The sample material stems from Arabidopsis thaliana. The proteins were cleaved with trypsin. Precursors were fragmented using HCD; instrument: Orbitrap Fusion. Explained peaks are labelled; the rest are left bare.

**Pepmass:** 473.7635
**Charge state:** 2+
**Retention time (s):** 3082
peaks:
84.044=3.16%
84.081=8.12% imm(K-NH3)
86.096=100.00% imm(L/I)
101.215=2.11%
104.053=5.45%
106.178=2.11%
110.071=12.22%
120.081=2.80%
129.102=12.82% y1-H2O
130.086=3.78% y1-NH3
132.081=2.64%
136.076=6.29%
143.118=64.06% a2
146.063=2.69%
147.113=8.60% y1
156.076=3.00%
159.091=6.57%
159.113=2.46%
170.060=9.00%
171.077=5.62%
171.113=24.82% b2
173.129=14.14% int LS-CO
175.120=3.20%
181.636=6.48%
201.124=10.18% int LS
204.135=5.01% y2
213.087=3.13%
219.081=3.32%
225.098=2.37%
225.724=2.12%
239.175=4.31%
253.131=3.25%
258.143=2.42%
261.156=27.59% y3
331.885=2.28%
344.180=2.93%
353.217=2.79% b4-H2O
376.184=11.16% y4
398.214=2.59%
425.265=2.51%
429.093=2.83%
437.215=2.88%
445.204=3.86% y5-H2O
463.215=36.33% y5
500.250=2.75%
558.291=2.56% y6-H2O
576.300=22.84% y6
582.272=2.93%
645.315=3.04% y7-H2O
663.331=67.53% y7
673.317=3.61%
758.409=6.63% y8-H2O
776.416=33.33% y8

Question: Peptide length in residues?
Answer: Its length is 10 residues.

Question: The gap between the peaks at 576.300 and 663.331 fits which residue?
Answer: Spacing 87.031 -> serine (S), residue mass 87.032.

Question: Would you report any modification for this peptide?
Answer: No, there is none to report.

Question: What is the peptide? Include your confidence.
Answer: {"GLLSISDGGK": 0.99}

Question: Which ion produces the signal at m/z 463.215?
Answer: At m/z 463.215 the ion is y5, which denotes the last 5 residues (SDGGK), charge 1+.

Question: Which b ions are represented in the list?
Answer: b2.

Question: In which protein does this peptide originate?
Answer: Protein STRICTOSIDINE SYNTHASE-LIKE 4 (SSL4, Q9SD07), residues 134 to 143.